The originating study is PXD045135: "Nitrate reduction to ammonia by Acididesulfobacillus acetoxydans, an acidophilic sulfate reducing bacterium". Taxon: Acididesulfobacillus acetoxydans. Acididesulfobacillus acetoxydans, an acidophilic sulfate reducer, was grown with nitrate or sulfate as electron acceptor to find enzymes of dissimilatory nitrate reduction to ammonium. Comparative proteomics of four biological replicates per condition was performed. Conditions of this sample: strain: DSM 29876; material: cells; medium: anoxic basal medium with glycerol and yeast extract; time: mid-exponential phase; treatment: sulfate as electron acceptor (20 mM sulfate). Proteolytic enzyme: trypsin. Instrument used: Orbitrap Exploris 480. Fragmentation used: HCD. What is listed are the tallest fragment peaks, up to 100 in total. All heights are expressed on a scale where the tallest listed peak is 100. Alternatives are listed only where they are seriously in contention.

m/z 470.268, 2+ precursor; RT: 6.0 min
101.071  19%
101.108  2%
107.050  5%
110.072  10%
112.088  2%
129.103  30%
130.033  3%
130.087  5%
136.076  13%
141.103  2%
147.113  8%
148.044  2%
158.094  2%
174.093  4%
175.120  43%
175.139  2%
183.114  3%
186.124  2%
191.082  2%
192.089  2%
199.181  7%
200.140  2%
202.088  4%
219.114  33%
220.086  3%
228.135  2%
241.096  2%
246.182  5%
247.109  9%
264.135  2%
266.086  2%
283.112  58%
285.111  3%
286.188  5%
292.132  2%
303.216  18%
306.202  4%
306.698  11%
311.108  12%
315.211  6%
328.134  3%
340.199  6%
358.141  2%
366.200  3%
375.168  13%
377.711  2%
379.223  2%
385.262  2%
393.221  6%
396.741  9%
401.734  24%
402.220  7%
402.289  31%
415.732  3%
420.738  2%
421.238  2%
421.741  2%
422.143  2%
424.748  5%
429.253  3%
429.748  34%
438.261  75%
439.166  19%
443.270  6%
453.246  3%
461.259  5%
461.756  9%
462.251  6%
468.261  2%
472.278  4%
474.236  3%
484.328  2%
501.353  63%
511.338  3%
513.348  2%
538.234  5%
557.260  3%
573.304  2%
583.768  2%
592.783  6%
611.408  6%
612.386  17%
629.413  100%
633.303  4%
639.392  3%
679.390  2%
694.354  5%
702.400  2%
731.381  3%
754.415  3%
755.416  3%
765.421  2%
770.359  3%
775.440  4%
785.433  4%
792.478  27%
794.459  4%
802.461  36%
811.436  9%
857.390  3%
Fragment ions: y1 +K = 147.113; y2 +V = 246.182; y4 +PE = 472.278; y7 +PAN = 754.415; y7++ = 377.711; y8 +G = 811.436; b2 +KG = 186.124; b5 +PAN = 468.261; b7 +PE = 694.354; y1-H2O = 129.103; y1-NH3 = 130.087; a1 = 101.108; precursor-H2O++ = 461.259; precursor-NH3++ = 461.756
Putative peptide: KGPANPEVK 0.40